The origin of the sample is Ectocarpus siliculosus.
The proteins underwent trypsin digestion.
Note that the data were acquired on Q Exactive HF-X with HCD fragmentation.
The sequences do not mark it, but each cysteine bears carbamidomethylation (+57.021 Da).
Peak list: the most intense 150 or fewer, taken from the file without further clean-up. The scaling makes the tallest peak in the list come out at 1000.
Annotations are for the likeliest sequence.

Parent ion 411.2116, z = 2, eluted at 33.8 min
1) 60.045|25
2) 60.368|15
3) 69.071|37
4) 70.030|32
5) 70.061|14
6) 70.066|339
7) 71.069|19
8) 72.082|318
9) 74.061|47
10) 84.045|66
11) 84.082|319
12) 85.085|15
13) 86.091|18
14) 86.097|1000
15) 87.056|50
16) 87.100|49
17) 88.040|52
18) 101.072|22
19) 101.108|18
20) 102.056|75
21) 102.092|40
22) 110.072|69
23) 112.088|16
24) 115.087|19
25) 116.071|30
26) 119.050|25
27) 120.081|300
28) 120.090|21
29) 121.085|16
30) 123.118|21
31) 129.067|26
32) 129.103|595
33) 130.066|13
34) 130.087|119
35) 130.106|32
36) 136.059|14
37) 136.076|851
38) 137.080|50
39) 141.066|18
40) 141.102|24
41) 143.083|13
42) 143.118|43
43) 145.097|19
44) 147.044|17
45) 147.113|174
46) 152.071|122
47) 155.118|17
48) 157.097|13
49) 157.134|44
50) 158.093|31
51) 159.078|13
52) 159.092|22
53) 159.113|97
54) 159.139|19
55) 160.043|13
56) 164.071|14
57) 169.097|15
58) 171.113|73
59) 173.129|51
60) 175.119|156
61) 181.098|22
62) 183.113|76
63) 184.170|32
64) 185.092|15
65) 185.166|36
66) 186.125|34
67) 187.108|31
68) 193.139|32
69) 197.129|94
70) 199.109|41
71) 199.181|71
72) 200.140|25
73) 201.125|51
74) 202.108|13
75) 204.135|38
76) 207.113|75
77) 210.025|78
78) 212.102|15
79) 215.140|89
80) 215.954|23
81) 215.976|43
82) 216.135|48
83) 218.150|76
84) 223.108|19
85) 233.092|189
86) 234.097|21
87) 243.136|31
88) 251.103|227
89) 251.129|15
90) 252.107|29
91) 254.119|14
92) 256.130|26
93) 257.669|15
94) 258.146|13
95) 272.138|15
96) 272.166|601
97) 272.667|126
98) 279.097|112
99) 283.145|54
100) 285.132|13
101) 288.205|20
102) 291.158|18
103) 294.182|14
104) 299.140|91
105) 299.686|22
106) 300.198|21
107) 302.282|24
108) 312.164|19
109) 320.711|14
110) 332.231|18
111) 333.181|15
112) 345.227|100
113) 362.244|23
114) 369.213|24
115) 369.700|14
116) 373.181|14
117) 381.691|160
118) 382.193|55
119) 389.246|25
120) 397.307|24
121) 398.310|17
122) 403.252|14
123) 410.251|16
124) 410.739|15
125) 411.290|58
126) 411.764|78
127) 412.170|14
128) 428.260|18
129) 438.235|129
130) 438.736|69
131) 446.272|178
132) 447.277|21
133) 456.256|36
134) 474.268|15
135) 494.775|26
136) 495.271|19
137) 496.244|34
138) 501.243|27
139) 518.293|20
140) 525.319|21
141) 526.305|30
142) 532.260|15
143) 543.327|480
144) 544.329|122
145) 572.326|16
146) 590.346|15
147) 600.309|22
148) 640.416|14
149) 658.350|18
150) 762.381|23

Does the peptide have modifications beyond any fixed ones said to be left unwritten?
No, none to report.

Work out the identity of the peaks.
175.119 (y1 +R) | 288.205 (y2 +L) | 345.227 (y3 +G) | 446.272 (y4 +T) | 543.327 (y5 +P) | 272.166 (y5^2) | 658.350 (y6 +D) | 279.097 (b2 +YD) | 158.093 (y1-NH3) | 428.260 (y4-H2O) | 525.319 (y5-H2O) | 526.305 (y5-NH3) | 251.103 (a2) | 141.066 (internal TG-H2O) | 143.118 (internal GL-CO) | 159.078 (internal TG) | 171.113 (internal GL) | 181.098 (internal PT-H2O) | 199.109 (internal PT) | 256.130 (internal PTG) | 369.213 (internal PTGL) | 70.066 (imm. P) | 74.061 (imm. T) | 86.097 (imm. L/I) | 88.040 (imm. D) | 112.088 (imm. R-NH3) | 136.076 (imm. Y) | 71.069 (imm. P 13C) | 87.100 (imm. L/I 13C) | 137.080 (imm. Y 13C) | 252.107 (a2 13C) | 272.667 (y5^2 13C) | 447.277 (y4 13C) | 544.329 (y5 13C)

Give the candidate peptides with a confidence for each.
YDPTGLR
Probability: 0.99

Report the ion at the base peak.
m/z 86.097 represents imm. L/I, namely the immonium ion of leucine or isoleucine.

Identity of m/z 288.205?
m/z 288.205 represents y2, namely the last 2 residues (LR), charge 1+.